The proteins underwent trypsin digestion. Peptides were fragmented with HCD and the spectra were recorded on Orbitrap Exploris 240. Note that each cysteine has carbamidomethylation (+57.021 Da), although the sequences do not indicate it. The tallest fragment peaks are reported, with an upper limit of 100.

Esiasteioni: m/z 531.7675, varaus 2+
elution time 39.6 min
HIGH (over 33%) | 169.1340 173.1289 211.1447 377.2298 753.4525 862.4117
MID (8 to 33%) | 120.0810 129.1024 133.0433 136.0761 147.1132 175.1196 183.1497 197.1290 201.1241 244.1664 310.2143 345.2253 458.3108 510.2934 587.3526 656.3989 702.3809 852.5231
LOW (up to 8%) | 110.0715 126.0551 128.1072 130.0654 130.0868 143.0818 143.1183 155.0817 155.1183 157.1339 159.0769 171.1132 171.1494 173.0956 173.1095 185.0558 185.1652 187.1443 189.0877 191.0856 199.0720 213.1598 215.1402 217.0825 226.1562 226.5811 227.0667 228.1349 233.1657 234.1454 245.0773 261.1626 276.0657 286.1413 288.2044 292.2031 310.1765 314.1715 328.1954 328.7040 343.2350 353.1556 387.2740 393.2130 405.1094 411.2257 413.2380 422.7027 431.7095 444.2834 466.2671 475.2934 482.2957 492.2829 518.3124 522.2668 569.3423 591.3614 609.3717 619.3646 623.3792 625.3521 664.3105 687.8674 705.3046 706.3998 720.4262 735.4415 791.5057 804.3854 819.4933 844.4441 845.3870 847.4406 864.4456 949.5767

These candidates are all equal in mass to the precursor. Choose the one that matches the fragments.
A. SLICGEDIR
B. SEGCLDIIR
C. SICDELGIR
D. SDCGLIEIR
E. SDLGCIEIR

Answer: C
Compare the matched b and y ions: 5 for A, 3 for B, 9 for C, 2 for D and 2 for E.

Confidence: 99%
Ion assignments: 133.0433 -> immonium C(cam), 173.1289 -> a2, 175.1196 -> y1, 201.1241 -> b2, 288.2044 -> y2, 328.1954 -> y3-NH3, 345.2253 -> y3, 405.1094 -> CDE internal, 413.2380 -> ELGI internal, 422.7027 -> y7-H2O(2+), 431.7095 -> y7(2+), 458.3108 -> y4, 569.3423 -> y5-H2O, 587.3526 -> y5, 702.3809 -> y6, 845.3870 -> y7-NH3, 862.4117 -> y7